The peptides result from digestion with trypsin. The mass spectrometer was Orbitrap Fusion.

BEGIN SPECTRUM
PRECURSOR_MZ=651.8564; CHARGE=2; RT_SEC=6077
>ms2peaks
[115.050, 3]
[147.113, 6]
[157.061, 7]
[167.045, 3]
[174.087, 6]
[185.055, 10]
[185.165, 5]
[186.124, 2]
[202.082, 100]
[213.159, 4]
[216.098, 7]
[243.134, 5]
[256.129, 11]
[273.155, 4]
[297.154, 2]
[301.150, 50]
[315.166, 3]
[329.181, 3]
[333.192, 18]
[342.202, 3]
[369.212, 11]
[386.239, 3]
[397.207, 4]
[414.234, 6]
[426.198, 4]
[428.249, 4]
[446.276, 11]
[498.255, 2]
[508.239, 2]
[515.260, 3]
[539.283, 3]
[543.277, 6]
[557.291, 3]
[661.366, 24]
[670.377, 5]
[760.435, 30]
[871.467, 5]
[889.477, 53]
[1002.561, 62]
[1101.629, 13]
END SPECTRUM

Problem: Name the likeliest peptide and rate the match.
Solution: SNVLEVSQLWK
Match confidence: 99%

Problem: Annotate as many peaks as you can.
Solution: y_1 at 147.113, a_2 at 174.087, b_2-NH3 at 185.055, VL-CO internal at 185.165, b_2 at 202.082, VL internal at 213.159, SQ internal at 216.098, LE internal at 243.134, a_3 at 273.155, VSQ-H2O internal at 297.154, b_3 at 301.150, VSQ internal at 315.166, SQL internal at 329.181, y_2 at 333.192, VLE internal at 342.202, a_4 at 386.239, b_4-NH3 at 397.207, b_4 at 414.234, VSQL internal at 428.249, y_3 at 446.276, SQLW internal at 515.260, b_5 at 543.277, y_5 at 661.366, y_6 at 760.435, y_7-H2O at 871.467, y_7 at 889.477, y_8 at 1002.561, y_9 at 1101.629

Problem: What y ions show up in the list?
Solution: y1, y2, y3, y5, y6, y7, y8 and y9.

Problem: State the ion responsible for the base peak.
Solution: m/z 202.082 is labelled b_2, which refers to the first 2 residues (SN), charge 1+.

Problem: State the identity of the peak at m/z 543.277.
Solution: That's b_5 at m/z 543.277, in other words the first 5 residues (SNVLE), charge 1+.